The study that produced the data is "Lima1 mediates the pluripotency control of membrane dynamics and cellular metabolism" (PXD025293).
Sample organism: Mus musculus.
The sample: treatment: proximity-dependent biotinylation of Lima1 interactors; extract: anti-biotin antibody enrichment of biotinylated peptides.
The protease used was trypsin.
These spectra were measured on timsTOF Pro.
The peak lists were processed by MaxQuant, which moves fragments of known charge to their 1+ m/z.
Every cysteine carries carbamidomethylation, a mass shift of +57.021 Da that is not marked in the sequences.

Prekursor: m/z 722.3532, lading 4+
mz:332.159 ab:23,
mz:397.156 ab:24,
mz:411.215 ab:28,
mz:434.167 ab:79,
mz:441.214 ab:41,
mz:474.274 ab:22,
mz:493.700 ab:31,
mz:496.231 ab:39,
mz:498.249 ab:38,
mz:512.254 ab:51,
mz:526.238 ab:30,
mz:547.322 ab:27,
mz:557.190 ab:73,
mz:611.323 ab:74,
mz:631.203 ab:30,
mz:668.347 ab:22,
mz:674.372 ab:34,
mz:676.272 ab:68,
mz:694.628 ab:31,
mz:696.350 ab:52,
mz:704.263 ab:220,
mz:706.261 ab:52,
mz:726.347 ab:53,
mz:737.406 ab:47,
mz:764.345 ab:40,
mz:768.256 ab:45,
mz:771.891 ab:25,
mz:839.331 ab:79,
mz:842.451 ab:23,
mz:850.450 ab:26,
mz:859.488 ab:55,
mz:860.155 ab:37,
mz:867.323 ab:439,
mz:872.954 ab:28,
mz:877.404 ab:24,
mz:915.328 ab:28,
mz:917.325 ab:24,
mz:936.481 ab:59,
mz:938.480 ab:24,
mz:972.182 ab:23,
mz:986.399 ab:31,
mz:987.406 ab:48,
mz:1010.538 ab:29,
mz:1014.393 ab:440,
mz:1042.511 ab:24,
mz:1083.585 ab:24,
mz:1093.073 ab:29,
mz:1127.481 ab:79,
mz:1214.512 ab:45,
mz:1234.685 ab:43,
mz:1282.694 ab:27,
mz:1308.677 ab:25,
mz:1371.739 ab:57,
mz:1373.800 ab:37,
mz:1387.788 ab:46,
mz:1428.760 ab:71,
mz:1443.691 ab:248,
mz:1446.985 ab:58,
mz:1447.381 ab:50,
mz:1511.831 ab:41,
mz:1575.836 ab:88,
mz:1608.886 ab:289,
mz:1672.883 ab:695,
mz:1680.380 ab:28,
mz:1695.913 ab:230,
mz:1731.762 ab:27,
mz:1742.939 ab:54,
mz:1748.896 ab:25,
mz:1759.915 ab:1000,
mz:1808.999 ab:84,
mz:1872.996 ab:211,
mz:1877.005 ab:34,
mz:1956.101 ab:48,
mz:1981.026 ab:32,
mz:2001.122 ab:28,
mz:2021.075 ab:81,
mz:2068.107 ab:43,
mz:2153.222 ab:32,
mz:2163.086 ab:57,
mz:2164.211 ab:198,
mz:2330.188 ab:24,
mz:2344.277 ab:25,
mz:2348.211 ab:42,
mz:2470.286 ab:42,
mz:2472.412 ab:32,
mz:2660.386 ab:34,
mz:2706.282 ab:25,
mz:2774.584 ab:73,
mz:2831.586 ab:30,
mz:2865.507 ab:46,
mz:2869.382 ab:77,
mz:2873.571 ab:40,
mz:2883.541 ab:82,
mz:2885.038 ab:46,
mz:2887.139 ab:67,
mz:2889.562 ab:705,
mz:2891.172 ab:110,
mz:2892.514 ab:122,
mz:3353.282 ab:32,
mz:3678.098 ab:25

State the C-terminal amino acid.
K, that is, lysine.

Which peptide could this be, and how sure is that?
VHCCFYFISPFGHGLKPLDVAFM(ox)K [confident]

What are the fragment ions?
- 441.214: y3
- 512.254: y4
- 611.323: y5
- 726.347: y6
- 936.481: y8
- 1234.685: y11
- 1371.739: y12
- 1428.760: y13
- 1575.836: y14
- 1672.883: y15
- 1759.915: y16
- 1872.996: y17
- 1010.538: y18++
- 2330.188: y20
- 557.190: b4
- 704.263: b5
- 867.323: b6
- 434.167: b6++
- 1014.393: b7
- 1127.481: b8
- 1214.512: b9
- 547.322: y5-CH4SO
- 411.215: y7-H2O++
- 1511.831: y14-CH4SO
- 1608.886: y15-CH4SO
- 1695.913: y16-CH4SO
- 1808.999: y17-CH4SO
- 676.272: a5
- 839.331: a6
- 986.399: a7
- 1443.691: parent++
- 332.159: SPF internal
- 496.231: PFGHG internal
- 631.203: CCFY internal